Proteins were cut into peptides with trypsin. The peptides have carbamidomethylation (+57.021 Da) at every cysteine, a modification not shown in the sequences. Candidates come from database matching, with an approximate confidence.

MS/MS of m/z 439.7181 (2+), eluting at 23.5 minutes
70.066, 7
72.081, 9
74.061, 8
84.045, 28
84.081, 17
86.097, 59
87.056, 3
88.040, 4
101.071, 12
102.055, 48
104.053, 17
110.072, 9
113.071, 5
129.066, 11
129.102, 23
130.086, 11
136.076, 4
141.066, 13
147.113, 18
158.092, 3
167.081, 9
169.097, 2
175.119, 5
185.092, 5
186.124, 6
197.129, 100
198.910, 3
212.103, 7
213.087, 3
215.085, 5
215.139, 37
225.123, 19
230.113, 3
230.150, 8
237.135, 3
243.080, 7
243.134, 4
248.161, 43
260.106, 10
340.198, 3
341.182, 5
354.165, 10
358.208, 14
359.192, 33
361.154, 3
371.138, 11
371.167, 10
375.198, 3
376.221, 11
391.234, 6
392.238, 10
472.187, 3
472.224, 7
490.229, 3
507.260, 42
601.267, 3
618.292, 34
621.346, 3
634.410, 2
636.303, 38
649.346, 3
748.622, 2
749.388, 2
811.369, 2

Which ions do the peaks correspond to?
86.097 is imm L/I; 102.055 is a1; 248.161 is y2; 507.260 is y4; 636.303 is y5; 215.139 is a2; 618.292 is y5-18; 359.192 is y3-17; 84.045 is imm E-18; 129.102 is y1-18; 225.123 is b2-18; 147.113 is y1; 104.053 is imm M; 84.081 is imm K-17; 358.208 is y3-18; 101.071 is imm Q; 376.221 is y3; 130.086 is y1-17; 260.106 is int(MQ); 354.165 is b3-18; 74.061 is imm T; 230.150 is y2-18; 212.103 is int(QT-18); 243.134 is b2; 375.198 is y6^2; 230.113 is int(QT); 361.154 is int(MQT); 749.388 is y6

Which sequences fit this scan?
1. ELEMQTK, 99%

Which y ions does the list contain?
y1, y2, y3, y4, y5 and y6.